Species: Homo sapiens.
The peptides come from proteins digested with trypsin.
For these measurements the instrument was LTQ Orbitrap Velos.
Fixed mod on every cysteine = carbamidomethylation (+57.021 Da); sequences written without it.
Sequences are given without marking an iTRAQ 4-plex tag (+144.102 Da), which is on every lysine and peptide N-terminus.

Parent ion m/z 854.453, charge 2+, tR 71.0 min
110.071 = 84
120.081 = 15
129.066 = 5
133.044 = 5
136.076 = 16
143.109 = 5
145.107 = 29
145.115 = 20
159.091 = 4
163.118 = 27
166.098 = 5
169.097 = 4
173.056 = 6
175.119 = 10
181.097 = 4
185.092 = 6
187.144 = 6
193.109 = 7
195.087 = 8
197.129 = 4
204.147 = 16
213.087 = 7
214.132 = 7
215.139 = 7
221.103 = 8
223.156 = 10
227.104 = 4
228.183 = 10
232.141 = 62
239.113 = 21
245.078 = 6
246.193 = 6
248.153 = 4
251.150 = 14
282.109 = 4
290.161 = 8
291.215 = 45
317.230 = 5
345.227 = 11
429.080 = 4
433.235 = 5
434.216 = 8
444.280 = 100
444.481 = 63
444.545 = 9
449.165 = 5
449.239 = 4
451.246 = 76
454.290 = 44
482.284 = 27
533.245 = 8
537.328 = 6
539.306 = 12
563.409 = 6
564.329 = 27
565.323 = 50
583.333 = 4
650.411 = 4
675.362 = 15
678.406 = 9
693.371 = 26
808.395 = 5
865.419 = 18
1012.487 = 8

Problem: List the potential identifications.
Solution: SLHTLFGDELCK (confidence 99%)

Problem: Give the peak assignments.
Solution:
ion	m/z
imm H	110.071
y2	451.246
b1	232.141
b4-H2O	565.323
y1	291.215
a3	454.290
b3	482.284
y3	564.329
y4	693.371
internal-HT	239.113
y6	865.419
a1	204.147
imm F	120.081
y4-H2O	675.362
internal-LH	251.150
b2	345.227
internal-LH-CO	223.156
b5-H2O	678.406
internal-HT-H2O	221.103
y7	1012.487
y2-NH3	434.216
internal-TL	215.139
internal-TL-CO	187.144
internal-DE	245.078
internal-GD	173.056
internal-FGDE	449.165
y2-H2O	433.235
y5	808.395
imm C(cam)	133.044
a2	317.230
b4	583.333
internal-TL-H2O	197.129

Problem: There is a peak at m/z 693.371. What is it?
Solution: The ion observed at m/z 693.371 is y4. It represents the last 4 residues (ELCK), charge 1+.